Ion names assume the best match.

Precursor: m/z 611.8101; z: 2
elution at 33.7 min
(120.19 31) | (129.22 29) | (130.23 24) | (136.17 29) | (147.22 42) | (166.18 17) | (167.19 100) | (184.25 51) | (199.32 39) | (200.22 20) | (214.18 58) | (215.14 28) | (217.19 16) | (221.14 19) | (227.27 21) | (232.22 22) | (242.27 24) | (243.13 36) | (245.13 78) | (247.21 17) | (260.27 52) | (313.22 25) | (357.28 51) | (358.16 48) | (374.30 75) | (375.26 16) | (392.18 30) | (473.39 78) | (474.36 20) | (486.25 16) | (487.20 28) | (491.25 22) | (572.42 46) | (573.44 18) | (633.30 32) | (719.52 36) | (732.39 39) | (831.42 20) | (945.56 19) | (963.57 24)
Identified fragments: imm(F) 120.19; y1-18 129.22; y1 147.22; a2 232.22; y2-18 242.27; b2-17 243.13; y2 260.27; b3-18 or y3-17 357.28; y3 374.30; y4 473.39; y4 isotope 474.36; b4-18 486.25; b4-17 487.20; y5 572.42; y5 isotope 573.44; b5-18 633.30; y6 719.52; b6-18 732.39; b7-18 831.42; y8-18 or b8-18 945.56; y8 963.57
Candidate: QMDEFVVNLK - very strong, 99%
PTMs: none
Calculated mass: 1221.6064 Da
Intensity explained: 53%
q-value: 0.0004
Peptide ends: one end was not made by the enzyme
Order not fixed by the main ion series: Q1-M2, D3-E4

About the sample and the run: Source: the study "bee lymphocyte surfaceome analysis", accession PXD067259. The sample under study is from Apis mellifera. Sample conditions: material: hemocytes; extract: cell-surface tryptic shaving peptides. Protein cleavage by trypsin. Measured on Orbitrap Exploris 240 (HCD). Fragment masses are of low resolution, good to about 0.5 m/z.